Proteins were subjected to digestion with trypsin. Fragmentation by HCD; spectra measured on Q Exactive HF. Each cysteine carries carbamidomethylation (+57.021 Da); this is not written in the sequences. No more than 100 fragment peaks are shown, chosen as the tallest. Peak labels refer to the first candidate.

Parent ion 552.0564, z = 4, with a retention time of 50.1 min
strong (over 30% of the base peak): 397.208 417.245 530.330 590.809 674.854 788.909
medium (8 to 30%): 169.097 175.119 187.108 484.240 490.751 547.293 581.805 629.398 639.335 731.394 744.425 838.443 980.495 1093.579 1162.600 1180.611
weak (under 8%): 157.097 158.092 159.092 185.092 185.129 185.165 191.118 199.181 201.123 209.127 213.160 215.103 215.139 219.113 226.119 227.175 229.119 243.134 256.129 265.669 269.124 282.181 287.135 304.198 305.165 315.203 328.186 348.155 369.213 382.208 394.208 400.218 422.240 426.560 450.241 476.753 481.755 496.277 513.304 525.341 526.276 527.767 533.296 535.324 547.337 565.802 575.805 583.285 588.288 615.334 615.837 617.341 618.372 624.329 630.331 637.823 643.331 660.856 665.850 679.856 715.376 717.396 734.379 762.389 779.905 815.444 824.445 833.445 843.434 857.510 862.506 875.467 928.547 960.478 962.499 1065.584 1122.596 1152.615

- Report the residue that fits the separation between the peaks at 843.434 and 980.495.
  For a gap of 137.061, the match is histidine (H), with residue mass 137.059.

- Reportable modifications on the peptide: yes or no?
  No, none.

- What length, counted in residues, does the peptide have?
  Peptide length = 19 residues.

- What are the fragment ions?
  157.097 internal SP-28, 158.092 y(1)-17, 169.097 internal PA, 175.119 y(1), 185.092 internal SP, 185.129 internal AL, 185.165 internal VL-28, 187.108 internal DV-28, 191.118 a(2), 199.181 internal LL-28, 201.123 internal IS, 209.127 y(3)^2, 213.160 internal VL, 215.103 internal DV, 215.139 internal EI-28, 219.113 b(2), 227.175 internal LL, 229.119 internal LD, 243.134 internal EI, 256.129 internal SPA, 265.669 y(4)^2, 282.181 internal PAL, 287.135 y(2)-17, 315.203 y(5)^2, 328.186 internal LDV, 348.155 b(3), 369.213 internal ISPA, 394.208 b(10)^3, 397.208 internal PALD, 400.218 y(3)-17, 417.245 y(3), 426.560 b(11)^3, 450.241 b(12)^3, 490.751 b(8)^2, 496.277 internal PALDV, 513.304 y(9)^2, 526.276 b(14)^3, 530.330 y(4), 547.293 b(9)^2, 581.805 b(10)-18^2, 590.809 b(10)^2, 617.341 b(5), 629.398 y(5), 630.331 b(11)-18^2, 639.335 b(11)^2, 665.850 b(12)-18^2, 674.854 b(12)^2, 731.394 b(13)^2, 744.425 y(6), 779.905 b(14)-18^2, 788.909 b(14)^2, 815.444 a(7), 838.443 b(15)^2, 843.434 b(7), 857.510 y(7), 928.547 y(8), 980.495 b(8), 1065.584 a(9), 1093.579 b(9), 1152.615 a(10), 1162.600 b(10)-18, 1180.611 b(10)

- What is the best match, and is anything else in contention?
  FAEIRPEHISPALDVLLER (99%)

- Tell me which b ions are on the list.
  b2, b3, b5, b7, b8, b9, b10, b11, b12, b13, b14 and b15.